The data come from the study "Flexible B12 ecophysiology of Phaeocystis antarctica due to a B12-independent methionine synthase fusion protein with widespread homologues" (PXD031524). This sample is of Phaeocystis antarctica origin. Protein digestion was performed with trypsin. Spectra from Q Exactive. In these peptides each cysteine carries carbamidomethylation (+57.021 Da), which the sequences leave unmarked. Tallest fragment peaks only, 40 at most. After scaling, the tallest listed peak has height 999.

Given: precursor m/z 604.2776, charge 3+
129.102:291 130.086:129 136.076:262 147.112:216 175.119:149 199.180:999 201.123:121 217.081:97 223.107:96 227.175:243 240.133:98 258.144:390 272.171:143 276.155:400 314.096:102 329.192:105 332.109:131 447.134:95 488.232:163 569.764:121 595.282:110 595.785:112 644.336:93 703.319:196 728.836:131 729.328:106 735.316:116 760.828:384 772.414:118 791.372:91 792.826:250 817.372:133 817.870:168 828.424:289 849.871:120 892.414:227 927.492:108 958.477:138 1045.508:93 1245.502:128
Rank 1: ILDSEDM(+15.99)VTM(+15.99)RPDEK
Match probability: 99%
Formula: C73H123N19O30S2
Calculated mass: 1809.8125 Da
Mass error: -0.8 ppm
Protein match: Calmodulin (PANT1444_LOCUS21147, A0A7S0I5E3)
Taxon: Phaeocystis antarctica
Order not fixed by the main ion series: S4-D6, M7-V8, P12-D13
Peak identities: 147.112 = y1; 276.155 = y2; 488.232 = y4; 644.336 = y5; 791.372 = y6; 892.414 = y7; 569.764 = y9^2; 735.316 = y12^2; 792.826 = y13^2; 227.175 = b2; 129.102 = y1-H2O; 130.086 = y1-NH3; 258.144 = y2-H2O; 828.424 = y7-CH4SO; 927.492 = y8-CH4SO; 703.319 = y12-CH4SO^2; 760.828 = y13-CH4SO^2; 199.180 = a2; 201.123 = int. VT; 217.081 = int. SE; 314.096 = int. DSE-H2O; 332.109 = int. DSE; 447.134 = int. DSED